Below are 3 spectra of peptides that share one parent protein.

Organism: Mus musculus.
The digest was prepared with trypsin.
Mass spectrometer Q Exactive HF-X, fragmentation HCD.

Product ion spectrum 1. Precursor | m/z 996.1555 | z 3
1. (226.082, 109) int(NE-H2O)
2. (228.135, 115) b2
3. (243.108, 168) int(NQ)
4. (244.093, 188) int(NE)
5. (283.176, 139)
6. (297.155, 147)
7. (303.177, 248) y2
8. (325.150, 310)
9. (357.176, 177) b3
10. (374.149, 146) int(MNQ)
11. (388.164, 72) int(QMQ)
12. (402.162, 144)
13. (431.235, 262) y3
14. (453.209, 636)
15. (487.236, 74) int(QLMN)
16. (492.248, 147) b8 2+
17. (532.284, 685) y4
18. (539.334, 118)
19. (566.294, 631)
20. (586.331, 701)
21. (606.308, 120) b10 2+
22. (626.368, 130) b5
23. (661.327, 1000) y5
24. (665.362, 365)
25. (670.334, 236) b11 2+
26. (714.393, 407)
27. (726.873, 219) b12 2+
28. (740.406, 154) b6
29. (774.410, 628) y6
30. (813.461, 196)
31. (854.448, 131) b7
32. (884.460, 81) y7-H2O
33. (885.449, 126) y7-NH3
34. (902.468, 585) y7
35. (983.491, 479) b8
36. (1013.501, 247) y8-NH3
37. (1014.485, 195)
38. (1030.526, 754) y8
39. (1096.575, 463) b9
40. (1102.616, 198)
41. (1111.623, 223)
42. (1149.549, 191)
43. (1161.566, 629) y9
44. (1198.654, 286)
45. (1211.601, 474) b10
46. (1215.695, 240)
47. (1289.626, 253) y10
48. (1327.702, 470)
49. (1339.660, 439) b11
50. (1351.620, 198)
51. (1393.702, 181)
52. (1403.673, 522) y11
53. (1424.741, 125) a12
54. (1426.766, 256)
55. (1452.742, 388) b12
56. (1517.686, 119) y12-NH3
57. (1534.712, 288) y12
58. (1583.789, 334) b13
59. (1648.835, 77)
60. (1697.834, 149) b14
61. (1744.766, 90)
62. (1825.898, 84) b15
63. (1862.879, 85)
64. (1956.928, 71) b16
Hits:
1) NIERINNEIDQLMNQMQQIETQQR - firm, 99%

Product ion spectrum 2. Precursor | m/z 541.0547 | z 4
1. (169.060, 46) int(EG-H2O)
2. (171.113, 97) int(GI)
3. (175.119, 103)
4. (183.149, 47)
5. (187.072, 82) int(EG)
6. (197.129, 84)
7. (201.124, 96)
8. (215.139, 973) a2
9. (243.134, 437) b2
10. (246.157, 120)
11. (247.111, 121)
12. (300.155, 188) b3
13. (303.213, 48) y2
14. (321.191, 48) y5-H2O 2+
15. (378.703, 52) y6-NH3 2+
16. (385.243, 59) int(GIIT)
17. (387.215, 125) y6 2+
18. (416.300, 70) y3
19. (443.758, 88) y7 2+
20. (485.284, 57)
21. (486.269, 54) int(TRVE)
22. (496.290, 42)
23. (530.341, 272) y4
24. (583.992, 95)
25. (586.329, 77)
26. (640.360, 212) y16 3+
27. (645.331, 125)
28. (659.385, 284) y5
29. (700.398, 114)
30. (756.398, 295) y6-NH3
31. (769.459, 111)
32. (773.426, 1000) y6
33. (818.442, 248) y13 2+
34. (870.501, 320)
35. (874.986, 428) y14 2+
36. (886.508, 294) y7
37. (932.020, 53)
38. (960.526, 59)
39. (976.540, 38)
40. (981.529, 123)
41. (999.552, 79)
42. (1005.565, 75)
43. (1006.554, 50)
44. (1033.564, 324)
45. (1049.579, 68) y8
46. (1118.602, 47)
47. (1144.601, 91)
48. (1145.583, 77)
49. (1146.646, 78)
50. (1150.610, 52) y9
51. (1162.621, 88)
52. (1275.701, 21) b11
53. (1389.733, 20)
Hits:
1) LEGIITRVETYLNENLRK - firm, 99%

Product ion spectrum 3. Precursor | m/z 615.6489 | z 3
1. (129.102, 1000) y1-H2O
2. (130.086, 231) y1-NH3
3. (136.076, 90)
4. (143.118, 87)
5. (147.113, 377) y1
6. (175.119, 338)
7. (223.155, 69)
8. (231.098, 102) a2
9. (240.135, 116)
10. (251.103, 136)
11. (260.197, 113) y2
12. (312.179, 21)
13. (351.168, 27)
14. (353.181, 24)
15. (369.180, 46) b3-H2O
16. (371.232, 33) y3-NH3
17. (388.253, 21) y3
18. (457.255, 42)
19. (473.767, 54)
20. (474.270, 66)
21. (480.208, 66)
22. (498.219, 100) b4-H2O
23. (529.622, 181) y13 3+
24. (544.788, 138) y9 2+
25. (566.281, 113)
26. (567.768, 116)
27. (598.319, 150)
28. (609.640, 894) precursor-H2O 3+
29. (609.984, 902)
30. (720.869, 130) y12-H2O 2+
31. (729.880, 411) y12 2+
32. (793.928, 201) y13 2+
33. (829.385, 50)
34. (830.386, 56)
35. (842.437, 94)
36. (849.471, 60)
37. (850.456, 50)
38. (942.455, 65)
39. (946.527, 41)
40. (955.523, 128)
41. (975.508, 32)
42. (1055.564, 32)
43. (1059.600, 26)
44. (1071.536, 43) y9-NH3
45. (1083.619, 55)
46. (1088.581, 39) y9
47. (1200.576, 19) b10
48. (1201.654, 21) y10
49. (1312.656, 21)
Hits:
1) EEKEQLSAERQEQIK - firm, 99%

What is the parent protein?
Structural maintenance of chromosomes protein 3 (Smc3, Q9CW03).

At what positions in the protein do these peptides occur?
EEKEQLSAERQEQIK (286-300), NIERINNEIDQLMNQMQQIETQQR (703-726), LEGIITRVETYLNENLRK (821-838).

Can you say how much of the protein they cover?
57 out of 1217 residues (5%).